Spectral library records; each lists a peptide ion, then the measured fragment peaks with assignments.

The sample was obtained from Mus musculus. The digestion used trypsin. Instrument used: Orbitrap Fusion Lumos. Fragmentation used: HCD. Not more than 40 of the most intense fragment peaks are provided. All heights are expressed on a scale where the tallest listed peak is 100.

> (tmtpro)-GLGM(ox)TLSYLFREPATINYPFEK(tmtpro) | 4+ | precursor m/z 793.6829
* {136.076, 53%} [Y immonium]
* {175.108, 9%}
* {178.264, 20%}
* {217.134, 29%} [internal-PF-28]
* {230.170, 14%}
* {245.129, 13%} [internal-PF]
* {250.119, 7%}
* {262.140, 14%}
* {305.214, 11%} [cleaved tag]
* {340.191, 8%}
* {381.710, 11%}
* {390.715, 10%}
* {412.746, 42%} [y4^2]
* {451.320, 52%} [y1]
* {494.277, 9%} [y5^2]
* {532.341, 13%} [b3]
* {562.352, 11%} [y2-18]
* {580.363, 53%} [y2]
* {679.377, 13%} [b4]
* {727.432, 48%} [y3]
* {762.413, 7%} [b5-18]
* {780.427, 22%} [b5]
* {823.492, 9%}
* {824.485, 100%} [y4]
* {844.954, 15%} [b12^2]
* {925.516, 8%}
* {928.999, 20%} [b14^2]
* {929.487, 11%}
* {938.518, 14%}
* {947.525, 22%}
* {957.513, 11%}
* {970.519, 31%} [y5-17]
* {979.524, 48%} [b15^2]
* {993.578, 11%}
* {1036.066, 15%} [b16^2]
* {1061.088, 67%}
* {1093.086, 53%} [b17^2]
* {1128.624, 13%}
* {1142.621, 7%}
* {1160.618, 9%}
ID confidence: high, 99%

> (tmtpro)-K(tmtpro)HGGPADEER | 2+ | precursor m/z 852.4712
* {175.119, 42%} [y1]
* {178.256, 12%}
* {178.266, 16%}
* {230.170, 18%}
* {232.177, 8%}
* {304.161, 39%} [y2]
* {305.214, 14%} [cleaved tag]
* {388.288, 7%}
* {415.192, 9%} [y3-18]
* {433.204, 66%} [y3]
* {636.374, 16%} [b7^2]
* {709.522, 9%} [a1]
* {716.321, 17%} [y6]
* {736.517, 6%}
* {737.519, 30%} [b1]
* {773.340, 16%} [y7]
* {774.423, 9%}
* {822.457, 16%}
* {830.366, 33%} [y8]
* {843.465, 25%} [precursor-18^2]
* {846.581, 6%} [a2]
* {874.573, 15%} [b2]
* {907.391, 7%}
* {931.600, 10%} [b3]
* {967.424, 37%} [y9]
* {988.620, 8%} [b4]
* {1111.601, 10%}
* {1113.605, 7%}
* {1114.606, 7%}
* {1271.741, 32%} [b7]
* {1399.732, 8%}
* {1400.777, 10%} [b8]
* {1472.754, 7%}
* {1474.774, 16%}
* {1526.778, 20%}
* {1528.784, 14%}
* {1529.806, 20%} [b9]
* {1543.798, 100%}
* {1545.807, 68%}
* {1573.799, 11%}
ID confidence: high, 99%

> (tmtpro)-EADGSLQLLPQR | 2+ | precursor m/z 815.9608
* {110.071, 7%}
* {149.117, 8%}
* {149.125, 15%}
* {149.135, 26%}
* {149.144, 47%}
* {149.155, 44%}
* {149.164, 26%}
* {149.173, 13%}
* {149.182, 8%}
* {149.199, 8%}
* {175.119, 21%} [y1]
* {178.256, 33%}
* {178.267, 18%}
* {226.119, 10%}
* {230.170, 21%}
* {305.215, 12%} [cleaved tag]
* {339.352, 6%}
* {383.205, 29%} [y3-17]
* {386.761, 7%}
* {396.035, 7%}
* {400.231, 27%} [y3]
* {434.257, 16%} [b1]
* {481.779, 7%}
* {620.013, 8%}
* {620.321, 19%} [b3]
* {723.915, 7%}
* {746.363, 9%} [b5-18]
* {764.373, 15%} [b5]
* {792.955, 8%}
* {877.465, 8%} [b6]
* {1005.517, 22%} [b7]
* {1011.596, 100%} [y9]
* {1118.602, 14%} [b8]
* {1197.655, 25%} [y11]
* {1401.748, 7%}
* {1453.750, 10%}
* {1470.777, 40%}
* {1473.789, 51%}
* {1474.791, 56%}
* {1476.785, 28%}
ID confidence: high, 99%

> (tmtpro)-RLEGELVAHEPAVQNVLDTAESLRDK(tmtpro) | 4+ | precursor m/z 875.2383
* {110.071, 16%} [H immonium]
* {158.964, 7%}
* {169.097, 10%} [internal-PA]
* {178.261, 100%}
* {178.269, 8%}
* {267.109, 9%} [internal-HE]
* {305.214, 6%} [cleaved tag]
* {342.178, 7%} [internal-VQN]
* {451.319, 17%} [y1]
* {551.333, 19%} [b7^2]
* {564.406, 6%}
* {566.346, 7%} [y2]
* {586.853, 25%} [b8^2]
* {612.349, 12%} [y8^2]
* {633.389, 8%}
* {641.385, 11%}
* {655.381, 33%} [b9^2]
* {669.861, 6%} [y9^2]
* {687.715, 9%}
* {711.393, 7%} [b10-17^2]
* {719.903, 48%} [b10^2]
* {726.406, 7%} [y10^2]
* {726.896, 7%}
* {762.361, 7%}
* {803.947, 9%} [b12^2]
* {832.963, 12%} [y12^2]
* {869.468, 7%}
* {870.983, 8%} [precursor-17^4]
* {888.489, 8%}
* {888.980, 7%}
* {896.986, 13%} [y13^2]
* {946.519, 8%} [y14^2]
* {974.527, 6%} [b15^2]
* {988.024, 6%}
* {1022.053, 8%} [y16-17^2]
* {1030.570, 47%} [y16^2]
* {1086.084, 7%} [y17-18^2]
* {1101.661, 10%} [b7]
* {1115.276, 12%}
* {1172.698, 30%} [b8]
ID confidence: high, 99%

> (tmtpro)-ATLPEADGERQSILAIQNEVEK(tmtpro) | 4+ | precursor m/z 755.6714
* {201.124, 7%} [internal-SI]
* {226.083, 11%} [internal-NE-18]
* {230.171, 10%}
* {240.135, 11%}
* {242.150, 6%} [internal-IQ]
* {243.109, 8%} [internal-QN]
* {244.093, 9%} [internal-NE]
* {272.161, 5%}
* {305.215, 7%} [cleaved tag]
* {343.235, 8%}
* {355.125, 7%}
* {371.230, 5%}
* {372.153, 6%} [internal-QNE]
* {376.252, 9%} [b1]
* {451.321, 42%} [y1]
* {477.301, 11%} [b2]
* {562.351, 13%} [y2-18]
* {580.364, 75%} [y2]
* {590.386, 28%} [b3]
* {613.311, 5%}
* {679.433, 39%} [y3]
* {742.354, 5%}
* {771.400, 11%} [b12-18^2]
* {780.405, 29%} [b12^2]
* {808.477, 8%} [y4]
* {822.950, 15%}
* {827.943, 5%} [b13-18^2]
* {836.948, 57%} [b13^2]
* {879.491, 6%}
* {893.490, 65%} [b14^2]
* {912.460, 22%}
* {915.011, 8%}
* {922.519, 12%} [y5]
* {929.008, 100%} [b15^2]
* {985.551, 25%} [b16^2]
* {1002.546, 13%} [b7]
* {1041.502, 30%}
* {1049.580, 7%} [b17^2]
* {1140.572, 22%}
* {1310.678, 9%}
ID confidence: high, 99%

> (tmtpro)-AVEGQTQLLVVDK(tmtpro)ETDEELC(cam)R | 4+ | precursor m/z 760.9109
* {101.071, 16%} [Q immonium]
* {110.071, 23%}
* {120.081, 23%}
* {136.076, 16%}
* {159.092, 23%}
* {175.119, 21%} [y1]
* {178.261, 48%}
* {186.087, 22%} [internal-GQ]
* {230.114, 35%} [internal-QT]
* {230.171, 37%}
* {269.125, 15%}
* {305.215, 24%} [cleaved tag]
* {323.225, 61%}
* {376.251, 28%} [b1]
* {388.288, 17%}
* {404.284, 15%}
* {436.744, 65%}
* {445.257, 24%}
* {445.750, 32%}
* {451.321, 35%}
* {475.321, 76%} [b2]
* {500.774, 32%}
* {566.321, 29%}
* {604.363, 100%} [b3]
* {661.386, 39%} [b4]
* {706.320, 45%} [y5]
* {739.732, 33%}
* {742.374, 44%} [y9^2]
* {789.446, 74%} [b5]
* {799.887, 43%} [y10^2]
* {821.346, 14%} [y6]
* {849.421, 86%} [y11^2]
* {890.495, 20%} [b6]
* {898.955, 84%} [y12^2]
* {922.392, 28%} [y7]
* {955.499, 96%} [y13^2]
* {1012.041, 44%} [y14^2]
* {1018.553, 22%} [b7]
* {1032.040, 17%}
* {1051.439, 19%} [y8]
ID confidence: high, 99%